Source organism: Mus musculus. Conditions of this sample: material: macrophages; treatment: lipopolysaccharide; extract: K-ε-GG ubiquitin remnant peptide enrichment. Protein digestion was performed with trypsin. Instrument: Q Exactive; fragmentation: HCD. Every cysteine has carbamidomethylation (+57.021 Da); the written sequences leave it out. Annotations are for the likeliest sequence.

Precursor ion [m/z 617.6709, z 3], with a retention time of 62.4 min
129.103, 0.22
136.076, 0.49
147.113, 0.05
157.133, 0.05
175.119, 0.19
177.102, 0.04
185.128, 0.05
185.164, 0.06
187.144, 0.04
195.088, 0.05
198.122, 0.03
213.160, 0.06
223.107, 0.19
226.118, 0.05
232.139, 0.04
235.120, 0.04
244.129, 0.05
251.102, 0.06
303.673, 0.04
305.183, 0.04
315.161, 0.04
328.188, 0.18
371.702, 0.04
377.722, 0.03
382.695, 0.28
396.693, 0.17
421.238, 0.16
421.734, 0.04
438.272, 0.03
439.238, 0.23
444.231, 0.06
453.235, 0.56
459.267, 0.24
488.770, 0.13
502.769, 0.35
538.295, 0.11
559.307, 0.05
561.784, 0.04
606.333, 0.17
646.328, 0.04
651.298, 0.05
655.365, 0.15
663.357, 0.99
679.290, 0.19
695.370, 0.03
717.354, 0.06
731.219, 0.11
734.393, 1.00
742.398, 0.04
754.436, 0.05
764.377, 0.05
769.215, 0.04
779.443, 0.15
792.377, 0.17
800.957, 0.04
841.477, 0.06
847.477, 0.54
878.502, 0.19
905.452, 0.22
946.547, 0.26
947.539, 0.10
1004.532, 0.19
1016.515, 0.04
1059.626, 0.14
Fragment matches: 175.119 [y1 +R], 459.267 [y4 +GNL], 606.333 [y5 +F], 303.673 [y5^2+], 663.357 [y6 +G], 734.393 [y7 +A], 847.477 [y8 +L], 946.547 [y9 +V], 1059.626 [y10 +L], 800.957 [y15^2+], 251.102 [b2 +YS], 679.290 [b6], 792.377 [b7 +I], 396.693 [b7^2+], 453.235 [b8^2+ +L], 1004.532 [b9 +V], 502.769 [b9^2+], 559.307 [b10^2+ +L], 646.328 [y6-NH3], 444.231 [b8-H2O^2+], 223.107 [a2], 651.298 [a6], 157.133 [int LA-CO], 185.128 [int LA], 185.164 [int LV-CO], 195.088 [int HG], 213.160 [int LV], 235.120 [int PH], 655.365 [int PHGHIL], 136.076 [immonium Y]
Interpretation: YSPHGHILVLAGFGNLR (99%)
Share of listed intensity explained: 69%
Bonds covered: 10 of 16
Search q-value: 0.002
Protein: Eukaryotic translation initiation factor 2A (Eif2a, Q8BJW6)
Location: 322-338
Taxon: Mus musculus
Observed mass: 1849.991 Da
Peptide ends: one end was not made by the enzyme
Order taken from the database: Y1-S2, P3-H6, G14-L16